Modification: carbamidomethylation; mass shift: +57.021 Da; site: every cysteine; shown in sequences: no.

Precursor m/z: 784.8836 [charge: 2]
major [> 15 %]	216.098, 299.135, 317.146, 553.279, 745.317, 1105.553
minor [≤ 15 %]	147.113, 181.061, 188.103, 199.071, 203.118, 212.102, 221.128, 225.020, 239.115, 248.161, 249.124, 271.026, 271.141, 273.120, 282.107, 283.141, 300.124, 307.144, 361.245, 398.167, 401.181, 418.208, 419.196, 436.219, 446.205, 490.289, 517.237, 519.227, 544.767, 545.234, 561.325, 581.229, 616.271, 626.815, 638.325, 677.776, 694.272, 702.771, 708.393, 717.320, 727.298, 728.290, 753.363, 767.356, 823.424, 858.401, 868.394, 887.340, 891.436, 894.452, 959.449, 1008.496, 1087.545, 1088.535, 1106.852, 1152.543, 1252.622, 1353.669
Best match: SQTFPNADFAEITK (99%)
PTMs: none
Intensity explained: 76%
Bond coverage: 12 of 13
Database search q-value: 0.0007
Source protein: Albumin (Alb, P07724)
Location: 244-257
Species: Mus musculus
Cleavage: one end was not made by the enzyme
Annotated peaks: 147.113 (y(1)) | 248.161 (y(2)) | 361.245 (y(3)) | 490.289 (y(4)) | 561.325 (y(5)) | 708.393 (y(6)) | 823.424 (y(7)) | 894.452 (y(8)) | 1008.496 (y(9)) | 1105.553 (y(10)) | 553.279 (y(10) 2+) | 1252.622 (y(11)) | 626.815 (y(11) 2+) | 1353.669 (y(12)) | 216.098 (b(2)) | 317.146 (b(3)) | 1087.545 (y(10)-H2O) | 1088.535 (y(10)-NH3) | 544.767 (y(10)-NH3 2+) | 199.071 (b(2)-NH3) | 299.135 (b(3)-H2O) | 446.205 (b(4)-H2O) | 188.103 (a(2)) | 212.102 (internal PN) | 221.128 (internal TF-CO) | 249.124 (internal TF) | 283.141 (internal PNA) | 398.167 (internal PNAD) | 545.234 (internal PNADF) | 616.271 (internal PNADFA)

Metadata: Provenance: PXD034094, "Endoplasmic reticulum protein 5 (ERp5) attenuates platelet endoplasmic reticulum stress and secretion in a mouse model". The sample was taken from Mus musculus. Conditions of this sample: genotype: wild type; material: platelet releasate; treatment: thrombin 0.5 U/ml; time: 5 min; sex: male. Proteolysis was carried out with trypsin. Peptides were fragmented with HCD and the spectra were recorded on Q Exactive HF.